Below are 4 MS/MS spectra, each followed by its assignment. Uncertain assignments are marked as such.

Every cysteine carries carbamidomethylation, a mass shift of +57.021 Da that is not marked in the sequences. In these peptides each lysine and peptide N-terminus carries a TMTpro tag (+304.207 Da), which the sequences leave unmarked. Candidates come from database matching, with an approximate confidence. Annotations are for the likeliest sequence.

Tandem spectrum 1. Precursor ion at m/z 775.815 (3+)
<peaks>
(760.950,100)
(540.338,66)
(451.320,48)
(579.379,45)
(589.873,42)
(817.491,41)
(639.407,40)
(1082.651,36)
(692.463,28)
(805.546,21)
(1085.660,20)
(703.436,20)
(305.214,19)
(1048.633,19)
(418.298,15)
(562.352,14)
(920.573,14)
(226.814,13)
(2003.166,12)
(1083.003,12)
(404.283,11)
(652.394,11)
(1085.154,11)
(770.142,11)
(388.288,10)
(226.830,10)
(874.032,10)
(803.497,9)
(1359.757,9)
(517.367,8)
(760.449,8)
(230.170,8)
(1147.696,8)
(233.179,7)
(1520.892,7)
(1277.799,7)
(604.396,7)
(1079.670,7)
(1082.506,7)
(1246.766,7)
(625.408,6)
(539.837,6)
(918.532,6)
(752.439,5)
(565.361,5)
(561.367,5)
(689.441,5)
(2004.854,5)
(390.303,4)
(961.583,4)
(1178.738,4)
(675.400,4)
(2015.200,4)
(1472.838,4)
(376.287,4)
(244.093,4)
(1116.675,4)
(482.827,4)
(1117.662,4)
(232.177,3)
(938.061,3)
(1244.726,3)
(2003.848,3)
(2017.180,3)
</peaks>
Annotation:
- 244.093: internal QD
- 305.214: tag ion
- 376.287: a1
- 404.283: b1
- 451.320: y1
- 482.827: b3^2+
- 540.338: b4^2+
- 561.367: y2-18
- 562.352: y2-17
- 579.379: y2
- 589.873: b5^2+
- 639.407: b6^2+
- 692.463: y3
- 703.436: b7^2+
- 752.439: b8-17^2+
- 760.950: b8^2+
- 770.142: precursor-17^3+
- 805.546: y4
- 817.491: b9^2+
- 874.032: b10^2+
- 920.573: y5
- 938.061: b11^2+
- 961.583: y11^2+
- 1048.633: y6
- 1079.670: b4
- 1147.696: y7
- 1178.738: b5
- 1246.766: y8
- 1277.799: b6
- 1472.838: y10-17
- 1520.892: b8
Call: VKQDVVQDLIQK
Match confidence: secure, 99%
Protein: Trigger factor (tig, Q6MH01) | Taxon: Bdellovibrio bacteriovorus

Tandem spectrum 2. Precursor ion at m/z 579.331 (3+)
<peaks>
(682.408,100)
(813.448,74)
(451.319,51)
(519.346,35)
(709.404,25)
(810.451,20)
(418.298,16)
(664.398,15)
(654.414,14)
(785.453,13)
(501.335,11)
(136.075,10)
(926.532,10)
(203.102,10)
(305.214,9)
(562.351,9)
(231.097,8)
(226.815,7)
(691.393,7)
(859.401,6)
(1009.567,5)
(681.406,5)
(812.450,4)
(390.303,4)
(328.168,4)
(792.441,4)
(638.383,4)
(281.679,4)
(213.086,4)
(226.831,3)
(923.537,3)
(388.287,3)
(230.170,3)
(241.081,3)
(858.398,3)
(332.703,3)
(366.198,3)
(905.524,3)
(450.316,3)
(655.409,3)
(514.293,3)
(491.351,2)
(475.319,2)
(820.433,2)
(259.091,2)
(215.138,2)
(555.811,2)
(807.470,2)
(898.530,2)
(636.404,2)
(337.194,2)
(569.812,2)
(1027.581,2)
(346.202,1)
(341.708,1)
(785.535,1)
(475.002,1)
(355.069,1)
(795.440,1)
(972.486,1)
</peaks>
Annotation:
- 136.075: Imm-Y
- 203.102: internal TE-28
- 213.086: internal TE-18
- 215.138: internal LT
- 231.097: internal TE
- 241.081: internal EE-18
- 259.091: internal EE
- 281.679: y2-18^2+
- 305.214: tag ion
- 346.202: y3-18^2+
- 390.303: a1
- 418.298: b1
- 451.319: y1
- 491.351: a2
- 501.335: b2-18
- 519.346: b2
- 562.351: y2-18
- 654.414: a3
- 664.398: b3-18
- 682.408: b3
- 691.393: y3-18
- 709.404: y3
- 785.453: a4
- 792.441: y4-18
- 795.440: b4-18
- 810.451: y4
- 813.448: b4
- 905.524: y5-18
- 923.537: y5
- 926.532: b5
- 1009.567: b6-18
- 1027.581: b6
Call: LTYMLTEEK
Match confidence: favoured, 65%
Competing matches: LTYMITEEK (outside chance, 35%)
The I/L forms fit the peaks equally well.

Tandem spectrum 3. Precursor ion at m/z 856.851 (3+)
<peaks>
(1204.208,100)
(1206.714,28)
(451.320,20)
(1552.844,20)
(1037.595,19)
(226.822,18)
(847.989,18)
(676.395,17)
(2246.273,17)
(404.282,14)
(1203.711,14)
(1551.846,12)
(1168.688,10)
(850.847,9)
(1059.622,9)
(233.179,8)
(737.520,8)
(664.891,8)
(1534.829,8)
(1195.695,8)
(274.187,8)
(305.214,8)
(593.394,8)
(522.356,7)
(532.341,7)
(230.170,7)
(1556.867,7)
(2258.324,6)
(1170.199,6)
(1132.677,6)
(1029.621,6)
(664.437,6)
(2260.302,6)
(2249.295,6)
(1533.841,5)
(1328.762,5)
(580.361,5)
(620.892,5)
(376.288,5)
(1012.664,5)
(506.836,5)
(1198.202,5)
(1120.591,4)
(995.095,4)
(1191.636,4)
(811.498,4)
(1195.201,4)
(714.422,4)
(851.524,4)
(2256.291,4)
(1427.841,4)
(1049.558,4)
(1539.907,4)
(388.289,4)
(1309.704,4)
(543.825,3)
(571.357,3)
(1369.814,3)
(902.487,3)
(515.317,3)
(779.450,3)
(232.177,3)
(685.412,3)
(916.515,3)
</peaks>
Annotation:
- 305.214: tag ion
- 451.320: y1
- 506.836: y3^2+
- 515.317: b3^2+
- 543.825: b4^2+
- 571.357: y4^2+
- 580.361: y2
- 620.892: y5^2+
- 664.891: b6^2+
- 685.412: y6^2+
- 714.422: b7^2+
- 737.520: b1
- 850.847: precursor-18^3+
- 916.515: y10^2+
- 995.095: b9^2+
- 1012.664: y3
- 1029.621: b3
- 1059.622: b10^2+
- 1328.762: b6
- 1369.814: y6
- 1427.841: b7
- 1539.907: y8
- 1556.867: b8
Call: KYEGLEVEKEK
Match confidence: secure, 99%
Protein: Trigger factor (tig, Q6MH01) | Taxon: Bdellovibrio bacteriovorus

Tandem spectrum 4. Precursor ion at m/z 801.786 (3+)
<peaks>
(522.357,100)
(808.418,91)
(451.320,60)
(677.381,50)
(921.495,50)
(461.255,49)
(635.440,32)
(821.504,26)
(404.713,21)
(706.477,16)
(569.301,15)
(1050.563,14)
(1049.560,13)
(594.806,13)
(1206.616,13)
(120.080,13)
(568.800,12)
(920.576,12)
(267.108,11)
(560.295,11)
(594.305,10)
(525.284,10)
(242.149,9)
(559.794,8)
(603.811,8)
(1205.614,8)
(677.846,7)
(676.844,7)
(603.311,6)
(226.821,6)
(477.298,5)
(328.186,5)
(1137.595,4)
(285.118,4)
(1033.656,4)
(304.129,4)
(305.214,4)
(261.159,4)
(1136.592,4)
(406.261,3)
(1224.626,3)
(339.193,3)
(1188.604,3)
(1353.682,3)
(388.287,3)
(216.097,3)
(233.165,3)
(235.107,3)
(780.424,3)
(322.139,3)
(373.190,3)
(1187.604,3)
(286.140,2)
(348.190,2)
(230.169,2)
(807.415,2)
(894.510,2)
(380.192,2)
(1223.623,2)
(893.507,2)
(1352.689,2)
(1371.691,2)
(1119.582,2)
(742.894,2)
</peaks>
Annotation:
- 120.080: Imm-F
- 216.097: internal QS
- 233.165: internal FL-28
- 235.107: internal SF
- 242.149: internal IQ
- 261.159: internal FL
- 286.140: internal VDA
- 304.129: internal SSF-18
- 305.214: tag ion
- 322.139: internal SSF
- 328.186: internal LVD
- 348.190: internal SFL
- 373.190: internal MIQ
- 406.261: b1
- 451.320: y1
- 477.298: b2
- 522.357: y2
- 635.440: y3
- 677.381: b4
- 706.477: y4
- 780.424: a5
- 808.418: b5
- 821.504: y5
- 893.507: a6
- 894.510: a6 isotope
- 920.576: y6
- 921.495: b6
- 1033.656: y7
- 1049.560: b7
- 1050.563: b7 isotope
- 1136.592: b8
- 1137.595: b8 isotope
- 1205.614: b9-18
- 1223.623: b9
- 1224.626: b9 isotope
- 1352.689: b10-18
- 1353.682: b10-18 isotope
Call: TAAEMIQSSFLVDAIAK
Match confidence: secure, 99%
Protein: Trigger factor (tig, Q6MH01) | Taxon: Bdellovibrio bacteriovorus

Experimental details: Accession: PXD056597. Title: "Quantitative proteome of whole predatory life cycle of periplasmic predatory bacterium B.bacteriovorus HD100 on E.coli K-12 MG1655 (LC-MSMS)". The sample was prepared from Bdellovibrio bacteriovorus HD100. The proteins were cleaved with trypsin. Instrument: Orbitrap Fusion Lumos.